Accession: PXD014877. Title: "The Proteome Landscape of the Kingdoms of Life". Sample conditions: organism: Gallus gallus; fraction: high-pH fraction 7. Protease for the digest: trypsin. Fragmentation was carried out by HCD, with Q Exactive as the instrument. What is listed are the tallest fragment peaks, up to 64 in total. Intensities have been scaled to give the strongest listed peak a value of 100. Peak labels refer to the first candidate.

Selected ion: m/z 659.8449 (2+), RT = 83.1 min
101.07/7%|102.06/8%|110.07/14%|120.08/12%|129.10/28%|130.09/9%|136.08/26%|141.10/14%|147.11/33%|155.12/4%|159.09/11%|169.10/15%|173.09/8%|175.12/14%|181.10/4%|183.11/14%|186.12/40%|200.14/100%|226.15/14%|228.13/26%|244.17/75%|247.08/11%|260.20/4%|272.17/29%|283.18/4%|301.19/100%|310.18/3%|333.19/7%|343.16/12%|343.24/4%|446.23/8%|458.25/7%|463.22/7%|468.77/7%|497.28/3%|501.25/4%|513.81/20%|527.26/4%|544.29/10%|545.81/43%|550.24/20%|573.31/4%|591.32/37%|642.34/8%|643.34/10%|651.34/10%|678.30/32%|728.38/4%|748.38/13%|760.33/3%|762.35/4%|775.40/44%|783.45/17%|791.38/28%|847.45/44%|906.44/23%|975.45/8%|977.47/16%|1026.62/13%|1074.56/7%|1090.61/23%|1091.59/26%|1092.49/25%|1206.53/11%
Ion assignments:
y_1 +K 147.11
y_2 +Y 310.18
y_5 +PPS 591.32
y_7 +PS 775.40
y_8 +M 906.44
b_2 +NI 228.13
b_4 +K(+57.02)M 544.29
b_6 +PS 728.38
y_1-H2O 129.10
y_1-NH3 130.09
y_5-H2O 573.31
b_4-NH3 527.26
a_2 200.14
precursor-NH3²⁺ 651.34
imm. Y 136.08
Possible identities:
- NIK(+57.02)MPSPPSYK, probability 90%
Mods: carbamidomethylation on K3 | Theoretical neutral mass: 1317.6751 Da | Mass error: +0.1 ppm | Intensity explained: 30% | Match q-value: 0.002 | Source protein: Transketolase (TKT, F1P1A5) | Residues: 300-310 | Precursor neutral mass: 1317.675 Da